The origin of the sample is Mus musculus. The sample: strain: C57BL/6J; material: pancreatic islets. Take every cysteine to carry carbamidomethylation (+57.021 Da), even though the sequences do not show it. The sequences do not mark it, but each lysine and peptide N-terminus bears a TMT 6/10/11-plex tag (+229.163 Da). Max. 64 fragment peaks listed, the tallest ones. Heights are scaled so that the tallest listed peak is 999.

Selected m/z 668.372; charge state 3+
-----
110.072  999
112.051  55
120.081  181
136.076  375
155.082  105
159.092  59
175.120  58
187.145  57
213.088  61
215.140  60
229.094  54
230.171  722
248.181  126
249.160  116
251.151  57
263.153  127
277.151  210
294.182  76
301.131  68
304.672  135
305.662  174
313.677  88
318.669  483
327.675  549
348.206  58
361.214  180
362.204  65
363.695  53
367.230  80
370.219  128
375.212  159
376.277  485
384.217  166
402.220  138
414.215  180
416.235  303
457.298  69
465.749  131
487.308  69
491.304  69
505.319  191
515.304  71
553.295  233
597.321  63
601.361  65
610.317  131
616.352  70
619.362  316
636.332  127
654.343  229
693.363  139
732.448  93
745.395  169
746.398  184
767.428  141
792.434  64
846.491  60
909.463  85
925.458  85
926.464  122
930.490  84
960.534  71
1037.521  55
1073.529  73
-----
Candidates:
- AN[Deamidated]HTIYINNLNEK	99%
Modifications: deamidation on N2
Chemical formula: C83[13C]8H145N21[15N]2O27
Calculated monoisotopic mass: 2002.0889 Da
Bonds covered: 11 of 12
Source protein: U1 small nuclear ribonucleoprotein A (Snrpa, Q62189)
Taxon: Mus musculus
Precursor neutral mass: 2002.094 Da
Residues whose order the peaks leave open: A1-N2
Peak identities: 110.072 imm H | 136.076 imm Y | 187.145 int TI-CO | 215.140 int TI | 229.094 int NN | 230.171 cleaved tag | 277.151 b3++ | 318.669 b4-H2O++ | 327.675 b4++ | 375.212 b5-H2O++ | 376.277 y1+ | 384.217 b5++ | 416.235 b2+ | 465.749 b6++ | 487.308 y2-H2O+ | 505.319 y2+ | 553.295 b3+ | 601.361 y3-H2O+ | 619.362 y3+ | 636.332 b9++ | 654.343 b4+ | 732.448 y4+ | 767.428 b5+ | 846.491 y5+ | 930.490 b6+ | 960.534 y6+